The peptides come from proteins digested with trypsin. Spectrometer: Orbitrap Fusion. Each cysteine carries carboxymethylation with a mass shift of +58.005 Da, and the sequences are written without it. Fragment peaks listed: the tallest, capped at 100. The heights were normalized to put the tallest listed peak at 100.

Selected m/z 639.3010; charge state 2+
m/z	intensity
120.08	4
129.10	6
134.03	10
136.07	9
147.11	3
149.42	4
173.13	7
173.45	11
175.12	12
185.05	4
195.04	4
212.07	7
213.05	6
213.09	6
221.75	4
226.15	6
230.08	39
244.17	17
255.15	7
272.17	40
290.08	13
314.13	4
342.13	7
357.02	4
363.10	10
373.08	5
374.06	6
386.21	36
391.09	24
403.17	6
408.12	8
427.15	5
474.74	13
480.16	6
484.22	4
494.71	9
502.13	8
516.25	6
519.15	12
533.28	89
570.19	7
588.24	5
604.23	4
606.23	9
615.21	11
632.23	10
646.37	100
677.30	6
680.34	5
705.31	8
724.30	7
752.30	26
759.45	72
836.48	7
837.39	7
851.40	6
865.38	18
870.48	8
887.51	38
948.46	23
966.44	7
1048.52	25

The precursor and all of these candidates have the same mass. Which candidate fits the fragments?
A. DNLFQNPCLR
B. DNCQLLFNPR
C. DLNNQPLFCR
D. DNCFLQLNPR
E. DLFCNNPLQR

Answer: B

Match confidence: 99%
Annotation: imm F 120.08; y1 175.12; b2-H2O 212.07; b2-NH3 213.05; b2 230.08; y2-NH3 255.15; y2 272.17; int CQ 290.08; a3 363.10; b3-H2O 373.08; b3-NH3 374.06; y3 386.21; b3 391.09; int CQL 403.17; int CQLL 516.25; b4 519.15; y4 533.28; b5-NH3 615.21; b5 632.23; y5 646.37; y6 759.45; y7-NH3 870.48; y7 887.51; y8 1048.52